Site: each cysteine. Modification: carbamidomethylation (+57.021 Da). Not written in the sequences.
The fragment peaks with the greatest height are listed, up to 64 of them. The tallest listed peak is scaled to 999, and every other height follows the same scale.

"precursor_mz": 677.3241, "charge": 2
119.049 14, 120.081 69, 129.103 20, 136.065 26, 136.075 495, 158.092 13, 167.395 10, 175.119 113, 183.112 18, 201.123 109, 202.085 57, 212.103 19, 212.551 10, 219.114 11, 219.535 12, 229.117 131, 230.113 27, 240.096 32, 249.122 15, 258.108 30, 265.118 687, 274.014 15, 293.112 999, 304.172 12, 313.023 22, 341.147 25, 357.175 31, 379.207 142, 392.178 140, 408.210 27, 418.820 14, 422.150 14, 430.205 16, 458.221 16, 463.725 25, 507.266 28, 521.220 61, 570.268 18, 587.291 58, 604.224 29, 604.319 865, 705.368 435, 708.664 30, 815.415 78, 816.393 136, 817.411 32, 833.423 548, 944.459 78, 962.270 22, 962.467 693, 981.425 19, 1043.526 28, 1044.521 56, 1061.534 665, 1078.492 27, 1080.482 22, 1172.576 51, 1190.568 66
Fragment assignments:
175.119: y1 +R
379.207: y3 +GF
507.266: y4 +Q
604.319: y5 +P
705.368: y6 +T
833.423: y7 +Q
962.467: y8 +E
1061.534: y9 +V
1190.568: y10 +E
293.112: b2 +YE
392.178: b3 +V
521.220: b4 +E
158.092: y1-NH3
587.291: y5-NH3
815.415: y7-H2O
816.393: y7-NH3
408.210: y7-H2O²⁺
944.459: y8-H2O
1043.526: y9-H2O
1172.576: y10-H2O
265.118: a2
201.123: int. EV-CO
212.103: int. QT-H2O
229.117: int. EV
230.113: int. QT
240.096: int. EQ-H2O
258.108: int. EQ
357.175: int. VEQ
430.205: int. PQGF
458.221: int. VEQT
120.081: imm(F)
136.075: imm(Y)
Plausible peptides:
* YEVEQTPQGFR [very strong]
PTMs: none
Elemental formula: C60H88N16O20
Calculated monoisotopic mass: 1352.6361 Da
Error: -1.8 ppm
Share of listed intensity explained: 92%
Taxon: Homo sapiens
Measured neutral mass: 1352.634 Da
Order taken from the database: G9-F10

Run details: organism=Homo sapiens. For these spectra the fragmentation method was HCD.